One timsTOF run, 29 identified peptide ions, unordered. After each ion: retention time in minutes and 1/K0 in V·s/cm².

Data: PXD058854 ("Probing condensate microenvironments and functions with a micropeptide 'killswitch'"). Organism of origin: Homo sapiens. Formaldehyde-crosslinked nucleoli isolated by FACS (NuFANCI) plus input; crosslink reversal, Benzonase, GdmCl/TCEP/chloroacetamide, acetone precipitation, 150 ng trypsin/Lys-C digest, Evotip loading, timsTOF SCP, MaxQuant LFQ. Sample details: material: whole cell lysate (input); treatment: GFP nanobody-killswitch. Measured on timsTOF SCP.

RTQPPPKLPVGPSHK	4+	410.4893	16.2	0.759
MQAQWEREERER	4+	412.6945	14.7	0.697
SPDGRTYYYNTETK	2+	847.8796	16.5	1.067
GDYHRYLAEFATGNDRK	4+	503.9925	29.1	0.810
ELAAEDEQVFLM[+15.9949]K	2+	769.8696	34.8	1.043
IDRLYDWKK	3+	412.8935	21.9	0.715
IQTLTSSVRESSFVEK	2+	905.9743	29.3	1.174
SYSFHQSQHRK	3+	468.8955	10.8	0.734
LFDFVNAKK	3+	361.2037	32.2	0.678
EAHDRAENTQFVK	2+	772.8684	13.0	1.036
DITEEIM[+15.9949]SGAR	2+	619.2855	27.3	0.903
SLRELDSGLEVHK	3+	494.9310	24.5	0.771
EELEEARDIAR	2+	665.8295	20.1	0.974
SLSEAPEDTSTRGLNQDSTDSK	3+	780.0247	19.1	0.916
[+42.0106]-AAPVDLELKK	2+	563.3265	32.6	0.901
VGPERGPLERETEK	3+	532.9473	14.7	0.808
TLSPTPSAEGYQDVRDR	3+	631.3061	22.4	0.909
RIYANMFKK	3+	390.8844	19.0	0.701
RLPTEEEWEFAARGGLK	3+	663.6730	36.2	0.937
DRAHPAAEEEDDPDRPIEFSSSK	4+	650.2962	21.2	0.916
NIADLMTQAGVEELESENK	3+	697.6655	48.6	0.933
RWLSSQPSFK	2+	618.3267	26.0	0.938
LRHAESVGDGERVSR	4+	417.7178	11.3	0.803
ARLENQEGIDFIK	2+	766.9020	31.2	1.055
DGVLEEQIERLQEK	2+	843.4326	39.6	1.099
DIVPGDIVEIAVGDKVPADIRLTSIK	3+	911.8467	56.5	1.160
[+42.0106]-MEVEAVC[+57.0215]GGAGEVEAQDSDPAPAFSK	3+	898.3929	43.3	1.101
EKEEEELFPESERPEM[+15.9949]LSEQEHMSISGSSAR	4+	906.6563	36.4	1.074
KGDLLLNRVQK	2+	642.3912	20.1	0.964